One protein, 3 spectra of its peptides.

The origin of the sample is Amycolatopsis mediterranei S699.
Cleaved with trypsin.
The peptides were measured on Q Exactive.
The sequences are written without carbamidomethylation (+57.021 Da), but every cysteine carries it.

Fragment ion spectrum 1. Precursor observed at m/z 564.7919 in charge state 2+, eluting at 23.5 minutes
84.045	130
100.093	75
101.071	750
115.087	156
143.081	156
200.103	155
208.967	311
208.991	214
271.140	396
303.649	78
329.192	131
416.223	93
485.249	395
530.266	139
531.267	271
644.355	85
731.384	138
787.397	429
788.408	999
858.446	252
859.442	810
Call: AAQAGSLNSPGR
Probability correct: 99%
Matched peaks:
  84.045 immonium Q-NH3
  101.071 immonium Q
  115.087 a2
  143.081 b2
  271.140 b3
  329.192 y3
  416.223 y4
  530.266 y5
  787.397 y8
  858.446 y9

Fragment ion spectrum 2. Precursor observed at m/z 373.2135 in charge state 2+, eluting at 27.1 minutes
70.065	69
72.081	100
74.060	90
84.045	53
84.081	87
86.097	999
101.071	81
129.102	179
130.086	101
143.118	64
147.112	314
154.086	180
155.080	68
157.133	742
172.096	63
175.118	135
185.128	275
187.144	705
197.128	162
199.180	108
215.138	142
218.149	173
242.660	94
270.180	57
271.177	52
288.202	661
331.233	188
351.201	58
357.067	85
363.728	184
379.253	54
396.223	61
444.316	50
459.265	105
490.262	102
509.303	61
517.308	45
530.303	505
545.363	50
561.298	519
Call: ALASDIR
Probability correct: 90%
Matched peaks:
  86.097 immonium L/I
  157.133 a2
  175.118 y1
  185.128 b2
  271.177 y2-NH3
  288.202 y2
  490.262 y4
  561.298 y5

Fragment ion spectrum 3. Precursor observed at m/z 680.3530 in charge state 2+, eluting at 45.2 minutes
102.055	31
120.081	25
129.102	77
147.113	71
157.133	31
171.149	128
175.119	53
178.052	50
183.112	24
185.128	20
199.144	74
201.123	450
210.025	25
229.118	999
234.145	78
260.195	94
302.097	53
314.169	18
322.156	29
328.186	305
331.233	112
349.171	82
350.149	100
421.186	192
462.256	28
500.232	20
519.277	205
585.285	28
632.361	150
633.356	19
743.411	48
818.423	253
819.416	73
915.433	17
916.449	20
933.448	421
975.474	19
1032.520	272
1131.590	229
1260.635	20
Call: VEVVDGEIGLDSK
Probability correct: 99%
Matched peaks:
  102.055 immonium E
  129.102 y1-H2O
  147.113 y1
  171.149 VV-CO internal
  199.144 VV internal
  201.123 a2
  229.118 b2
  234.145 y2
  302.097 DGE internal
  314.169 VVD internal
  328.186 b3
  349.171 y3
  462.256 y4
  519.277 y5
  632.361 y6
  818.423 y8
  915.433 y9-H2O
  933.448 y9
  1032.520 y10
  1131.590 y11
  1260.635 y12

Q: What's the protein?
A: Alanine--tRNA ligase (alaS, A0A9R0NV71).

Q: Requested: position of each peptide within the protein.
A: VEVVDGEIGLDSK (543-555), AAQAGSLNSPGR (590-601), ALASDIR (796-802).

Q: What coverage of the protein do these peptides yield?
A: 4% of the sequence (32 out of 886 residues).